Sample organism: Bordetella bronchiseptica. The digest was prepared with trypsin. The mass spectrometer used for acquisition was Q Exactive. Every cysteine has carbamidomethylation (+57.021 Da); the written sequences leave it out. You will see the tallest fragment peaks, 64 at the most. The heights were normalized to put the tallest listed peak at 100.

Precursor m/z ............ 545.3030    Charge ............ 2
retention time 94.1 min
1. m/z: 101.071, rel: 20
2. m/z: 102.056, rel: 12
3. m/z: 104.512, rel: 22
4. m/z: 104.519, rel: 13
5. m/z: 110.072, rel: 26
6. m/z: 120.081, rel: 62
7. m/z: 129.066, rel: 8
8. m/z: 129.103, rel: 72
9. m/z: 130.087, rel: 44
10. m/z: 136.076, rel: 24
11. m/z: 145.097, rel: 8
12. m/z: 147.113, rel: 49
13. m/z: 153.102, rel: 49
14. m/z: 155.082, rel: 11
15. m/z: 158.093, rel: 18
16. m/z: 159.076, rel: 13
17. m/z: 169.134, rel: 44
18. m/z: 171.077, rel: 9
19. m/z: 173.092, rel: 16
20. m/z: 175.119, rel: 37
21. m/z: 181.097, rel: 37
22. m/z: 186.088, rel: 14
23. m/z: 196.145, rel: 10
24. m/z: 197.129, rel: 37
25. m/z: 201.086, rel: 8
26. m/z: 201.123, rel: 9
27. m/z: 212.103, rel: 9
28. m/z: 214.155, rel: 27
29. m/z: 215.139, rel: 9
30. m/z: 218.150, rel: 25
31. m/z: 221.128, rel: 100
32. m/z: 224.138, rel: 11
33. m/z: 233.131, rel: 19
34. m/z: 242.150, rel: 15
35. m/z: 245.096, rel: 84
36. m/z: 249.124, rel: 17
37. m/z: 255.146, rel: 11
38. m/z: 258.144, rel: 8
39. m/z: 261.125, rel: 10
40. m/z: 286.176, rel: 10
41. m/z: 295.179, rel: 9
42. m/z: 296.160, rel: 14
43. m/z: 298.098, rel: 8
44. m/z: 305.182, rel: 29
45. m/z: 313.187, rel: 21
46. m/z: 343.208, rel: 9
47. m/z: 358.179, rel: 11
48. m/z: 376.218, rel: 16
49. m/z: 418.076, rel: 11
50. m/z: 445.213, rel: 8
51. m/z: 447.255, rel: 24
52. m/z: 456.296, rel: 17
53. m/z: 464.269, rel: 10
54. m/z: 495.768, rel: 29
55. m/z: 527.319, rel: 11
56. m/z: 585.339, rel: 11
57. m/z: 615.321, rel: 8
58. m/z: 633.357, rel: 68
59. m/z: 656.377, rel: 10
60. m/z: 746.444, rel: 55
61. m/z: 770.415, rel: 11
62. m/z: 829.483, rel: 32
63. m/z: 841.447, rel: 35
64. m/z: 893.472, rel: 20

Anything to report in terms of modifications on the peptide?
Yes, the following: oxidation on M3.

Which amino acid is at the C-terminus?
Lysine (K)

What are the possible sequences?
VPM(+15.99)ISVAASAK - 99%

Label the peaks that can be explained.
129.103 [y_1-H2O], 130.087 [y_1-NH3], 147.113 [y_1], 169.134 [a_2], 197.129 [b_2], 201.123 [y_2-NH3], 218.150 [y_2], 242.150 [int(VAA)], 258.144 [int(SVA)], 305.182 [y_3], 358.179 [int(PM(+15.99)I)], 376.218 [y_4], 445.213 [int(PM(+15.99)IS)], 447.255 [y_5], 495.768 [y_10++], 615.321 [int(PM(+15.99)ISVA)], 633.357 [y_7], 746.444 [y_8], 829.483 [y_9-CH4SO], 893.472 [y_9]

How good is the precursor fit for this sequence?
With a calculated m/z of 545.3023, the error comes to +1.3 ppm.

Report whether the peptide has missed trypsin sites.
No site was missed.

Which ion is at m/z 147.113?
At m/z 147.113: y_1, corresponding to the last residue (K), charge 1+.

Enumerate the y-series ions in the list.
y1, y2, y3, y4, y5, y7, y8, y9 and y10.